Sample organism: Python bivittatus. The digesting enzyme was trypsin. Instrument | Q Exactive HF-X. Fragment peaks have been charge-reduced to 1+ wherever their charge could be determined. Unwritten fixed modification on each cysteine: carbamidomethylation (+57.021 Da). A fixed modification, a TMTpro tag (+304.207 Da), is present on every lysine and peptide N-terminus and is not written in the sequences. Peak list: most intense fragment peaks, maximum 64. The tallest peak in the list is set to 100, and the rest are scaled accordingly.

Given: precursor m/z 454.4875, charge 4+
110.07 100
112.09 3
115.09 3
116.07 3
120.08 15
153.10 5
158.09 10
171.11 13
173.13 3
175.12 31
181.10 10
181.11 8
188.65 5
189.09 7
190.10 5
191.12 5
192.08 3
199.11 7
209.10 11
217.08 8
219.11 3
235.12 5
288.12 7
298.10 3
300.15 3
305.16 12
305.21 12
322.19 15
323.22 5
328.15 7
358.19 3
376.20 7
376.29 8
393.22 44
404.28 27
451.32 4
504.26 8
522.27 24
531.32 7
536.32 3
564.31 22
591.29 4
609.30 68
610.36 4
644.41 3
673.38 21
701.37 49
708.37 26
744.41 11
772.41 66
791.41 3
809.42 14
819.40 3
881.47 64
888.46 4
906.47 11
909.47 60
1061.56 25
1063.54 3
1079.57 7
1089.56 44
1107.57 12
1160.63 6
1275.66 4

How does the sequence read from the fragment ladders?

Precursor neutral mass is 1813.921 Da (m/z 454.4875, charge state 4+).

y series, reading in from the C-terminus, initial value water plus a proton (19.018):
y1 175.12: +156.10 = R
y2 322.19: +147.07 = F
y3 393.22: +71.03 = A
y4 522.27: +129.05 = E
y5 609.30: +87.03 = S
y6 708.37: +99.07 = V
y7 809.42: +101.05 = T
y8 906.47: +97.05 = P
Between the last y ion and the whole peptide (MH+): 908.46 = an unread stretch

b ions in order from the N-terminus, measured from a proton (1.007):
b1 404.28: +403.27 = V with the terminal +304.21
b2 564.31: +160.03 = C(+57.02)
b3 701.37: +137.06 = H
b4 772.41: +71.04 = A
b5 909.47: +137.06 = H
b7 1107.57: +198.10 = tentatively P + T, order unknown

Sequence matched: VCHAHPTVSEAFR (theoretical mass 1813.922 Da).

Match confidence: high
Peaks accounted for:
ion	m/z
y1	175.12
y2	322.19
y3	393.22
y4	522.27
y5	609.30
y6	708.37
y7	809.42
y8	906.47
b1	404.28
b2	564.31
b3	701.37
b4	772.41
b5	909.47
b7	1107.57
y1-NH3	158.09
y2-NH3	305.16
y3-NH3	376.20
y4-H2O	504.26
y5-H2O	591.29
y7-H2O	791.41
y8-H2O	888.46
b7-H2O	1089.56
b9-H2O	1275.66
a1	376.29
a2	536.32
a3	673.38
a4	744.41
a5	881.47
a7	1079.57
int(PT-CO)	171.11
int(PT-H2O)	181.10
int(HA-CO)	181.11
int(SE-CO)	189.09
int(AF-CO)	191.12
int(PT)	199.11
int(HA)	209.10
int(SE)	217.08
int(AF)	219.11
int(HP)	235.12
int(SEA)	288.12
int(CH)	298.10
Imm-H	110.07
Imm-R-NH3	112.09
Imm-F	120.08
cleaved tag	305.21